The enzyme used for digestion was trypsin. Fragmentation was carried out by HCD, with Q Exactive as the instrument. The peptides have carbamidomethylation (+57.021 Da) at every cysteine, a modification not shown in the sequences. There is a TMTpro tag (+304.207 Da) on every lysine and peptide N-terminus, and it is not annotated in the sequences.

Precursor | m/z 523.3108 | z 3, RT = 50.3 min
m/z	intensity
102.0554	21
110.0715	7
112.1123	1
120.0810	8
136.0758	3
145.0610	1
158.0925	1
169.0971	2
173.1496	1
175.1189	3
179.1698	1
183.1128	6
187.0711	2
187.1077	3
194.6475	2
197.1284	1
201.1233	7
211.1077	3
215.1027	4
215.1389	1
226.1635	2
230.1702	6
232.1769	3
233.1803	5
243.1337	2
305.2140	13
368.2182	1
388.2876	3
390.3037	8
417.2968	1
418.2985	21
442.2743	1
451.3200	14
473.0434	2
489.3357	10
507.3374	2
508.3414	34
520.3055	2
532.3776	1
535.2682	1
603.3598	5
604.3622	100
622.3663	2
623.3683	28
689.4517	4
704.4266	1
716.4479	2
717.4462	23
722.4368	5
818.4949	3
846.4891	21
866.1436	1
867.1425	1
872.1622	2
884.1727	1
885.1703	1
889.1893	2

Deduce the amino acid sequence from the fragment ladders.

The precursor ion at m/z 523.3108 carries charge 3+, so its neutral mass is 1566.911 Da.

y-ion ladder, read starting at the C-terminus, from H2O plus a proton (19.018):
y1 451.3200: +432.3022 = K(+304.21)
y2 508.3414: +57.0214 = G
y3 623.3683: +115.0269 = D
y4 722.4368: +99.0685 = V
Intact peptide (MH+) less the final y ion: 845.48 = unidentified residues

For the b series, read from the N-terminus and start from a proton (1.007):
b1 418.2985: +417.2912 = L/I with the terminal +304.21
b2 489.3357: +71.0372 = A
b3 604.3622: +115.0265 = D
b4 717.4462: +113.0840 = L/I
b5 846.4891: +129.0429 = E

The peptide that matches is IADIEVDGK, with a calculated mass of 1566.911 Da. These steps cannot tell L from I.

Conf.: confident
Assignments: immonium E at 102.0554; AD internal at 187.0711; VD-28 internal at 187.1077; VD internal at 215.1027; IE-28 internal at 215.1389; y1(2+) at 226.1635; IE internal at 243.1337; whole tag at 305.2140; a1 at 390.3037; b1 at 418.2985; y1 at 451.3200; b2 at 489.3357; y2 at 508.3414; b3 at 604.3622; y3 at 623.3683; a4 at 689.4517; y4-18 at 704.4266; b4 at 717.4462; y4 at 722.4368; a5 at 818.4949; b5 at 846.4891